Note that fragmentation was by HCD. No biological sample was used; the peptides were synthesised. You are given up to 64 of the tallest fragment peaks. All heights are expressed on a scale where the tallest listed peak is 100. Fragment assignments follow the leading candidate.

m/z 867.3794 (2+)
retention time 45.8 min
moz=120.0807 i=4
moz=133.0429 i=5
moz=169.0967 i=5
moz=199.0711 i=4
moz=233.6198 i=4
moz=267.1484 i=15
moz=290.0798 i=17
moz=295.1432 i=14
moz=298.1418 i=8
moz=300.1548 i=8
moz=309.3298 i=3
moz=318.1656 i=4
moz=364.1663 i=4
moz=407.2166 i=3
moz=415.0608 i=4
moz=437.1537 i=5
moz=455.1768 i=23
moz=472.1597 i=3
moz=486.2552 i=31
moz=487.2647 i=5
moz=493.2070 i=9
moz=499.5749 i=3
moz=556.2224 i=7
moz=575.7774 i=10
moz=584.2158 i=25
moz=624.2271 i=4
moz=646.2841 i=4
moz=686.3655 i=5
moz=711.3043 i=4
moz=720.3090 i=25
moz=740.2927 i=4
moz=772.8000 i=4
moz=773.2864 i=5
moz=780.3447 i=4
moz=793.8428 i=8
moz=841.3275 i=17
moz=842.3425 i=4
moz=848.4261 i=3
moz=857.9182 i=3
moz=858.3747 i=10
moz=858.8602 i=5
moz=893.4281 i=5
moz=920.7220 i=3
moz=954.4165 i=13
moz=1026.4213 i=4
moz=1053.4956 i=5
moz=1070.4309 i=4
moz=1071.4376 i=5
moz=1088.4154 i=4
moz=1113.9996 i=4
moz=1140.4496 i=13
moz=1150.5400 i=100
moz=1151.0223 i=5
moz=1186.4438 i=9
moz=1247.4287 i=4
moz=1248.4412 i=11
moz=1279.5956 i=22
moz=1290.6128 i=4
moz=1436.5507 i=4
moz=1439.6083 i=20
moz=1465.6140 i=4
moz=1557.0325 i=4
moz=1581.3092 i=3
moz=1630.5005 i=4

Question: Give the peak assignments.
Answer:
- y5, 740.29
- y6, 841.33
- y7, 954.42
- y8, 1053.50
- y9, 1150.54
- y9++, 575.78
- y10, 1279.60
- y11, 1439.61
- y11++, 720.31
- y12++, 793.84
- b2, 295.14
- b3, 455.18
- b4, 584.22
- b6, 780.34
- b7, 893.43
- y11-H2O++, 711.30
- a2, 267.15
- a4, 556.22
- parent-H2O++, 858.37
- parent-NH3++, 858.86
- int(C[+57.0215]E), 290.08
- imm(F), 120.08
- imm(C(cam)), 133.04

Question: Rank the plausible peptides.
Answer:
  FFC[+57.0215]EPVLTEEYHY - 0.99

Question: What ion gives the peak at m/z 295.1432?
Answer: m/z 295.1432: b2, the first 2 residues (FF), charge 1+.

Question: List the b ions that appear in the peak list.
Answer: b2, b3, b4, b6 and b7.